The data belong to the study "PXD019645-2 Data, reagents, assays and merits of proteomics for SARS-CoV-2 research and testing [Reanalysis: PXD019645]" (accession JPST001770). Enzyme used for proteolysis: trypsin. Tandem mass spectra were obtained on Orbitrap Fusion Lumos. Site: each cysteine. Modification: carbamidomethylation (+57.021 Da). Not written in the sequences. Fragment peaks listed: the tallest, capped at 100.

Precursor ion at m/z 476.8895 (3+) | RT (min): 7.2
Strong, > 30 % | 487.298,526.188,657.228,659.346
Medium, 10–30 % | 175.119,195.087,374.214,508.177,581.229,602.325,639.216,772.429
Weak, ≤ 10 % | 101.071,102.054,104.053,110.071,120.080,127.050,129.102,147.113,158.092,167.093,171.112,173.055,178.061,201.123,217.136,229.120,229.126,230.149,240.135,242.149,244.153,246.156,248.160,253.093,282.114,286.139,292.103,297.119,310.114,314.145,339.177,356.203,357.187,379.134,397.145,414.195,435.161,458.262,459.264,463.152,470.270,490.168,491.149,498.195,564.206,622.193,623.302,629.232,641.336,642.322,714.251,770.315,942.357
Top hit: GHDSEMIGDLQAR [0.99]
Chemical formula: C57H93N19O22S; Mass error: +0.2 ppm; Explained intensity: 86%; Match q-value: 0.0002; Neutral mass: 1427.647 Da; Residues the ladder does not order: G1-H2
Assigned peaks: 175.119 [y(1)] | 246.156 [y(2)] | 374.214 [y(3)] | 487.298 [y(4)] | 244.153 [y(4)++] | 602.325 [y(5)] | 659.346 [y(6)] | 772.429 [y(7)] | 195.087 [b(2)] | 310.114 [b(3)] | 397.145 [b(4)] | 526.188 [b(5)] | 657.228 [b(6)] | 770.315 [b(7)] | 942.357 [b(9)] | 158.092 [y(1)-NH3] | 229.126 [y(2)-NH3] | 356.203 [y(3)-H2O] | 357.187 [y(3)-NH3] | 470.270 [y(4)-NH3] | 641.336 [y(6)-H2O] | 642.322 [y(6)-NH3] | 292.103 [b(3)-H2O] | 379.134 [b(4)-H2O] | 508.177 [b(5)-H2O] | 639.216 [b(6)-H2O] | 167.093 [a(2)] | 498.195 [a(5)] | 629.232 [a(6)] | 171.112 [int IG] | 173.055 [int GD] | 201.123 [int DL-CO] | 229.120 [int DL] | 242.149 [int LQ] | 253.093 [int HD] | 286.139 [int IGD] | 414.195 [int GDLQ] | 463.152 [int DSEM] | 101.071 [imm. Q] | 102.054 [imm. E] | 104.053 [imm. M] | 110.071 [imm. H]